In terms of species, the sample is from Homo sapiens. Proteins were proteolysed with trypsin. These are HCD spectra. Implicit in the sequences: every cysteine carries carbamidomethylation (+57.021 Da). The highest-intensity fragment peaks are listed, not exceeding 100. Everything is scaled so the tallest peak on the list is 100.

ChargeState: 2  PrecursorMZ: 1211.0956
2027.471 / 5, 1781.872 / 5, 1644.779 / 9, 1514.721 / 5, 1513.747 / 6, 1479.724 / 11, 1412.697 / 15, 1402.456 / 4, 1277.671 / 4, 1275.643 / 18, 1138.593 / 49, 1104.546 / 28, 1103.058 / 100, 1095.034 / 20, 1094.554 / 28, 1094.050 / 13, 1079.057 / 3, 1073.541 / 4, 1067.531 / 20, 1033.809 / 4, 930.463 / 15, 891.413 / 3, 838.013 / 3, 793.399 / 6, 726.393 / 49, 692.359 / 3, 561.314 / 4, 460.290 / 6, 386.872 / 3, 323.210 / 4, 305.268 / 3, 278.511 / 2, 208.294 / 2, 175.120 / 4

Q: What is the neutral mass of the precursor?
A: 2420.177 Da, calculated as (m/z − 1.00728) × 2.

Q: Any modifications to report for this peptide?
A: No reportable modification.

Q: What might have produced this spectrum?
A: TDPPKTHMTHHPISDHEATLR (0.99)

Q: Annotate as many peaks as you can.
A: 175.120 is y1, 323.210 is internal PPK, 460.290 is y4, 561.314 is internal PPKTH, 692.359 is internal PPKTHM, 726.393 is y6, 891.413 is y15^2, 1094.050 is y19-18^2, 1094.554 is y19-17^2, 1103.058 is y19^2, 1138.593 is y10, 1275.643 is y11, 1412.697 is y12, 1513.747 is y13, 1644.779 is y14, 1781.872 is y15

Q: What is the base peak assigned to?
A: The peak at m/z 1103.058 belongs to y19^2, i.e. the last 19 residues (PPKTHMTHHPISDHEATLR), charge 2+.